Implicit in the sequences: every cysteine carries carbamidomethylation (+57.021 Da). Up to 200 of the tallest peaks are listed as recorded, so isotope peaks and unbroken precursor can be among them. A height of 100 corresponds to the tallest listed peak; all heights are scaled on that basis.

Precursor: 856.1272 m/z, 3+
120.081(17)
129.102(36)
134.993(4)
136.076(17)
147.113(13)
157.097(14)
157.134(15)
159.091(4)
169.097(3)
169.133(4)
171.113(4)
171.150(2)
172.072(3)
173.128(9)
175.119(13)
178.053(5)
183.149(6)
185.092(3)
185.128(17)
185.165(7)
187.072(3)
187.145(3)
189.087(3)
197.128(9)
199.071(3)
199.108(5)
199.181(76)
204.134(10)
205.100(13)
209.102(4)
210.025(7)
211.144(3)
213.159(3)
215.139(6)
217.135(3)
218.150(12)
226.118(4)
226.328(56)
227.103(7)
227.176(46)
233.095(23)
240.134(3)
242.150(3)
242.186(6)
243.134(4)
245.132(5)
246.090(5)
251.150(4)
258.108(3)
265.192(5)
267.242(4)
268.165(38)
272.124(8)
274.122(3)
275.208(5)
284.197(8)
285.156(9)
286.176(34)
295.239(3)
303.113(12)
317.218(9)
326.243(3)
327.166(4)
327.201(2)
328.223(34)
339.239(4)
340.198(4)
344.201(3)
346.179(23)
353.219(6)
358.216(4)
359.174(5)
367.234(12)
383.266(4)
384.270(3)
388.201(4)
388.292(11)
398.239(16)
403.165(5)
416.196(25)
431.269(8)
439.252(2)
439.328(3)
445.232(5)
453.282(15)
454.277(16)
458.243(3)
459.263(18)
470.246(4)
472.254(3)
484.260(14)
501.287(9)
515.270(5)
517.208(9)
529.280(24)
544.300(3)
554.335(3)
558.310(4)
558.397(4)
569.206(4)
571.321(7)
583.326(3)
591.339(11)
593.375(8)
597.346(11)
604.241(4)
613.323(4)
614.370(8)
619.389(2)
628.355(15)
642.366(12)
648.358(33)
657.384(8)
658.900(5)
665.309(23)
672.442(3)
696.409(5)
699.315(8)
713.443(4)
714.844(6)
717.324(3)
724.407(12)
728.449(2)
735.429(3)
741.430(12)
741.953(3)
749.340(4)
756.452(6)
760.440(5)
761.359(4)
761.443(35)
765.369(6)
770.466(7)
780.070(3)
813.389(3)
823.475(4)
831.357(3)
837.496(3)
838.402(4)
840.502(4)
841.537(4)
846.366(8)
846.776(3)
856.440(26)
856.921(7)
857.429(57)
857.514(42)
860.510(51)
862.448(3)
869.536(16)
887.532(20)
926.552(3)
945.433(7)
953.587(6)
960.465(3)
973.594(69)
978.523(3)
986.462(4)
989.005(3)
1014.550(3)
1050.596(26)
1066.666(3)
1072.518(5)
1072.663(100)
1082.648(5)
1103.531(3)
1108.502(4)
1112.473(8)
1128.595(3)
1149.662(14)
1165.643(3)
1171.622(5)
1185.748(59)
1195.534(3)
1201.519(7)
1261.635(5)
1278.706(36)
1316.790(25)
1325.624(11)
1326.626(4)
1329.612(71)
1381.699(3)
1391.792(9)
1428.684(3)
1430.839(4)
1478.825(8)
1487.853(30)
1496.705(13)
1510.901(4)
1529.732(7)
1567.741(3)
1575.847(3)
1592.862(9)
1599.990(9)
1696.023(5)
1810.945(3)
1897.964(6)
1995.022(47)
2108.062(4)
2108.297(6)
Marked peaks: 147.113 (y1 +K); 275.208 (y2 +K); 388.292 (y3 +L); 558.397 (y5 +GI); 672.442 (y6 +N); 887.532 (y9 +SGA); 1050.596 (y10 +Y); 1149.662 (y11 +V); 1278.706 (y12 +E); 1391.792 (y13 +I); 1478.825 (y14 +S); 1592.862 (y15 +N); 1810.945 (y17 +SM); 1897.964 (y18 +S); 1995.022 (y19 +P); 227.176 (b2 +II); 328.223 (b3 +T); 459.263 (b4 +M); 129.102 (y1-H2O); 1575.847 (y15-NH3); 989.005 (y19-H2O^2); 554.335 (b5-H2O); 199.181 (a2); 431.269 (a4); 272.124 (internal-PSS); 284.197 (internal-GIL); 285.156 (internal-NGI); 346.179 (internal-ITM); 398.239 (internal-NGIL); 403.165 (internal-PSSM); 517.208 (internal-PSSMN); 604.241 (internal-PSSMNS); 136.076 (immonium Y)
Best candidate: IITMLPSSMNSIEVYSGANGILKK, probability 99%
Elemental formula: C113H192N28O35S2
Monoisotopic mass: 2565.3546 Da
Mass error: +2.0 ppm
Bonds covered: 18 of 23
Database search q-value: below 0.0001
Order not fixed by the main ion series: S8-M9, S16-A18, G20-I21

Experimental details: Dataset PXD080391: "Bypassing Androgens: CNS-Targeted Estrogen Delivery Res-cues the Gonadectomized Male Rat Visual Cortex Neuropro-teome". The analysed material came from Rattus norvegicus. Digested with trypsin. Acquisition was done on Orbitrap Exploris 480.